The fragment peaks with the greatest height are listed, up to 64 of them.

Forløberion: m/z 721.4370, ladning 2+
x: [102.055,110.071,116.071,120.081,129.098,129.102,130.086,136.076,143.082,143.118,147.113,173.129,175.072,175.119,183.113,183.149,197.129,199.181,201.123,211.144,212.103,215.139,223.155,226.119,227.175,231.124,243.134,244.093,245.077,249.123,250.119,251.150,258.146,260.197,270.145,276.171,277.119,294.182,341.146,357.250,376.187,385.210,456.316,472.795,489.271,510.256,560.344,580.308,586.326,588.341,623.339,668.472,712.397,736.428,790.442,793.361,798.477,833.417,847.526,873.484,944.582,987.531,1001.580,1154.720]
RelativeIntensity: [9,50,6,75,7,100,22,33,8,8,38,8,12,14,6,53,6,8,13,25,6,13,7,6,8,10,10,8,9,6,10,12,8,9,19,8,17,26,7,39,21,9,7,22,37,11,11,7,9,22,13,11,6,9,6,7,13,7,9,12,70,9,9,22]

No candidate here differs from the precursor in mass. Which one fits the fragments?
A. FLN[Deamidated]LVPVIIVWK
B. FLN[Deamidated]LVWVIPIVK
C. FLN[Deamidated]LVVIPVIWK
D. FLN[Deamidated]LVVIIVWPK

Choice B, FLN[Deamidated]LVWVIPIVK.

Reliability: 90%
What each peak is: 147.113 y1; 456.316 y4; 668.472 y6; 376.187 b3; 489.271 b4; 588.341 b5; 873.484 b7; 129.102 y1-H2O; 130.086 y1-NH3; 560.344 a5; 120.081 F immonium